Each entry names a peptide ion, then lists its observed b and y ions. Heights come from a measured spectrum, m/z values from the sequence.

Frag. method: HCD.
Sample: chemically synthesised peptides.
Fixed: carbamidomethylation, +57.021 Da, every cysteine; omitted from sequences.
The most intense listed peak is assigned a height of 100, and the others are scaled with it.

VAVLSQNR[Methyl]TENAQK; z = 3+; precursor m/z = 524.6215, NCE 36
147.113,31 [y1] | 171.113,100 [b2] | 270.181,20 [b3] | 275.171,14 [y2] |
346.208,10 [y3] | 460.251,10 [y4] | 487.754,6 [y8++] | 551.784,8 [y9++] |
589.294,1 [y5] | 595.300,78 [y10++] | 651.842,88 [y11++] | 690.342,7 [y6] |
701.376,70 [y12++] | 736.894,51 [y13++] | 860.458,2 [y7] | 974.501,7 [y8] |
1102.560,3 [y9] | 1189.592,17 [y10] | 1302.676,4 [y11]

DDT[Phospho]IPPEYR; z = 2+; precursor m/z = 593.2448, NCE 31
175.119,3 [y1] | 231.061,4 [b2] | 331.169,19 [y5++] | 338.182,6 [y2] |
412.075,12 [b3] | 564.278,9 [y4] | 661.330,100 [y5] | 774.414,3 [y6]

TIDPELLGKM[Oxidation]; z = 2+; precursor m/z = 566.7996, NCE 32
166.053,10 [y1] | 215.139,46 [b2] | 294.148,14 [y2] | 330.166,35 [b3] |
351.170,34 [y3] | 402.220,36 [y7++] | 427.219,4 [b4] | 459.734,4 [y8++] |
464.254,33 [y4] | 577.338,22 [y5] | 706.380,11 [y6] | 803.433,100 [y7] |
918.460,62 [y8]

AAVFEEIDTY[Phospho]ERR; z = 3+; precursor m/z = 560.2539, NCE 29
143.081,11 [b2] | 175.119,3 [y1] | 242.150,9 [b3] | 331.220,3 [y2] |
402.674,4 [y5++] | 460.187,3 [y6++] | 516.729,8 [y7++] | 581.250,14 [y8++] |
645.772,35 [y9++] | 719.306,100 [y10++] | 768.840,48 [y11++] | 804.340,19 [y5] |
919.367,6 [y6] | 1032.451,1 [y7] | 1161.494,1 [y8]

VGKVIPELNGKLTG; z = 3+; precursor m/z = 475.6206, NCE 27
157.097,4 [b2] | 177.087,15 [y2] | 249.176,2 [b5++] | 285.192,15 [b3] |
290.171,5 [y3] | 295.169,8 [y6++] | 297.702,25 [b6++] | 351.711,12 [y7++] |
362.224,27 [b7++] | 384.261,24 [b4] | 418.266,7 [y4] | 418.766,5 [b8++] |
464.759,37 [y9++] | 475.287,66 [y5] | 497.345,81 [b5] | 521.301,2 [y10++] |
568.345,2 [b11++] | 589.330,91 [y6] | 594.397,5 [b6] | 624.887,7 [b12++] |
634.882,2 [y12++] | 663.393,13 [y13++] | 675.411,2 [b13++] | 702.414,29 [y7] |
723.440,100 [b7] | 831.457,6 [y8] | 836.524,11 [b8] | 928.510,7 [y9] |
1041.594,1 [y10]

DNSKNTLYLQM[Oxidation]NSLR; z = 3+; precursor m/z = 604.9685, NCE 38
175.119,100 [y1] | 230.077,21 [b2] | 288.203,18 [y2] | 317.109,10 [b3] |
330.651,7 [b6++] | 375.235,36 [y3] | 382.690,6 [y6++] | 445.204,10 [b4] |
489.278,83 [y4] | 559.247,18 [b5] | 636.313,69 [y5] | 660.295,62 [b6] |
764.372,60 [y6] | 773.379,40 [b7] | 877.456,38 [y7] | 936.442,21 [b8] |
1040.519,15 [y8]